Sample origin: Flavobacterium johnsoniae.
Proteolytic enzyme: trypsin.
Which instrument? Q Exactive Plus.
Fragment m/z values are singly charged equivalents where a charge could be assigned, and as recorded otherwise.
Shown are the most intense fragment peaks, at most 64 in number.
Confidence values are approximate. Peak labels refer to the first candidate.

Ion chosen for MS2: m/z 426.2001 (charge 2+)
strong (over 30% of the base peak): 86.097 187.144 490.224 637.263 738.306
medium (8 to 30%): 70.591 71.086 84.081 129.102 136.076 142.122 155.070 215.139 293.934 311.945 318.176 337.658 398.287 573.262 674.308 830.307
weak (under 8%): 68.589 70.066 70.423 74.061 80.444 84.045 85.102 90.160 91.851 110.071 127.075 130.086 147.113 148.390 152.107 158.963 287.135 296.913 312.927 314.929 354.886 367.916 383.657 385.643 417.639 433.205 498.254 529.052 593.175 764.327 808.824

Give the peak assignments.
86.10 imm. L/I, 490.22 y5, 637.26 y6, 738.31 y7, 187.14 a2, 129.10 y1-H2O, 573.26 y6-CH4SO, 318.18 y3, 215.14 b2, 84.08 imm. K-NH3, 674.31 y7-CH4SO, 74.06 imm. T, 147.11 y1, 433.21 y4, 130.09 y1-NH3

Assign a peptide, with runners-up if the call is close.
{"LTM[Oxidation]GDGNK": "99%"}

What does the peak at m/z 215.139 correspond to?
The peak at m/z 215.139 is b2: the first 2 residues (LT), charge 1+.